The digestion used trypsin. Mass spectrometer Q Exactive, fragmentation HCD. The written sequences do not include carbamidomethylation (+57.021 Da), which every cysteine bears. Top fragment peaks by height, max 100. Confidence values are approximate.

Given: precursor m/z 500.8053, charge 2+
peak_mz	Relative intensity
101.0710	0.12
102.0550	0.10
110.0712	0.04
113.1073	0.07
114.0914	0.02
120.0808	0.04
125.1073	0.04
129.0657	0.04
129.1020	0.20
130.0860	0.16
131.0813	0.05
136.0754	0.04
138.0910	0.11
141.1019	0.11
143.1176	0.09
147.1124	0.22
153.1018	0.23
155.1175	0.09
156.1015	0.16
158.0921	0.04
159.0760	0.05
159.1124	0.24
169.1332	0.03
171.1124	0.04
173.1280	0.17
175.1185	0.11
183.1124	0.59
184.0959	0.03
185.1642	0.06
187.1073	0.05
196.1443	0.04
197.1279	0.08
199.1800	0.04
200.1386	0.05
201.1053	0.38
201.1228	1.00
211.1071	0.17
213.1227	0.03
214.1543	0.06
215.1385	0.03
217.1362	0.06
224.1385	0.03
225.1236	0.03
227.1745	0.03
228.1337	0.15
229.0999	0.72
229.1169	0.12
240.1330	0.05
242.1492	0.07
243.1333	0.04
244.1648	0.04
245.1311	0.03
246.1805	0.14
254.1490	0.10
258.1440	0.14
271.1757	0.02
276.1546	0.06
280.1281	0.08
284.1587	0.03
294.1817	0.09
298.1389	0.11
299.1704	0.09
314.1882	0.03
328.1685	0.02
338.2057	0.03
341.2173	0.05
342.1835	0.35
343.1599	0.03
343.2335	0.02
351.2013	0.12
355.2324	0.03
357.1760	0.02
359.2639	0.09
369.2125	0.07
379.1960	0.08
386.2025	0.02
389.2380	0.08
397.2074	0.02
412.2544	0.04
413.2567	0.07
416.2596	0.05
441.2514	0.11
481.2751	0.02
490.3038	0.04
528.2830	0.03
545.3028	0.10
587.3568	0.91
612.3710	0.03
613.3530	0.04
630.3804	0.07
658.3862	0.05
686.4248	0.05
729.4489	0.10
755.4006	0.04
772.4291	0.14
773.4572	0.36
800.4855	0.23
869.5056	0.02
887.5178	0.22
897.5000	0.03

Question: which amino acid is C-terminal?
K (lysine).

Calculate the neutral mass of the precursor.
Using (m/z − 1.00728) × 2, the mass is 999.596 Da.

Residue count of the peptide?
Residues: 9.

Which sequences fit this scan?
LSAVQLLEK, 0.99

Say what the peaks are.
147.1124: y1+, 276.1546: y2+, 389.2380: y3+, 630.3804: y5+, 729.4489: y6+, 800.4855: y7+, 887.5178: y8+, 201.1228: b2+, 612.3710: b6+, 129.1020: y1-H2O+, 130.0860: y1-NH3+, 258.1440: y2-H2O+, 613.3530: y5-NH3+, 869.5056: y8-H2O+, 183.1124: b2-H2O+, 254.1490: b3-H2O+, 481.2751: b5-H2O+, 173.1280: a2+, 244.1648: a3+, 299.1704: internal-AVQ, 341.2173: internal-VQL, 355.2324: internal-QLL, 386.2025: internal-SAVQ, 412.2544: internal-AVQL, 101.0710: immonium Q, 102.0550: immonium E

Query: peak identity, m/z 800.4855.
The ion y7+ gives the peak at m/z 800.4855; it corresponds to the last 7 residues (AVQLLEK), charge 1+.

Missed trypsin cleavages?
It has none.